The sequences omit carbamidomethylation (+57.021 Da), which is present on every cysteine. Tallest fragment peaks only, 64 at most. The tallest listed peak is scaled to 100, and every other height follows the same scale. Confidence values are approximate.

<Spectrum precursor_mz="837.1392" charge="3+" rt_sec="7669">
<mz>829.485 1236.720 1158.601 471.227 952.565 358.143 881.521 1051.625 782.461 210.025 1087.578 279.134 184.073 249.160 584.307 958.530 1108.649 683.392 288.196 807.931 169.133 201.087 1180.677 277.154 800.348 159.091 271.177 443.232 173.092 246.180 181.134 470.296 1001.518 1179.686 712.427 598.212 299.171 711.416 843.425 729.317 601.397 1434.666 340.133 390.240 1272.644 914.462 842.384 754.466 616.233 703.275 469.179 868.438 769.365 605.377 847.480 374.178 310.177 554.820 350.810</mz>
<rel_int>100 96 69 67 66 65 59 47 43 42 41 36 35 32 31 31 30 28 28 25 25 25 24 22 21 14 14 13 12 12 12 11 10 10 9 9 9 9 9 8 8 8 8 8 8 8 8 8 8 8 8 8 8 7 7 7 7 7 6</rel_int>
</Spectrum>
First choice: YILLAHAVAVGAGIAEDPM[Oxidation]EIIVK
Confidence: 85%
Mods: oxidation on M19
Calculated monoisotopic mass: 2508.3662 Da
Precursor mass error: +11.8 ppm
Explained intensity: 33%
Measured neutral mass: 2508.396 Da
Stretches of unproven order: Y1-I2, L4-H6, I14-M19, E20-I22, V23-K24
Peak assignments:
  246.180 y2
  249.160 a2
  277.154 b2
  299.171 int. AVGA
  390.240 b3
  554.820 b11++
  601.397 y5
  711.416 b6
  782.461 b7
  881.521 b8
  952.565 b9
  1051.625 b10
  1108.649 b11
  1179.686 b12
  1236.720 b13

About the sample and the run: Biological source: Salmo salar. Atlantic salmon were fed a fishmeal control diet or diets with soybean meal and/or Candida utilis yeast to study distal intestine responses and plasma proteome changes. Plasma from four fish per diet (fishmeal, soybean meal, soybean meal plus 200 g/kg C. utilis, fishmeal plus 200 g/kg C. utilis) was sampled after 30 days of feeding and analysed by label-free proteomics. Sample conditions: material: blood plasma. The peptides result from digestion with trypsin. Analysis was carried out on Q Exactive.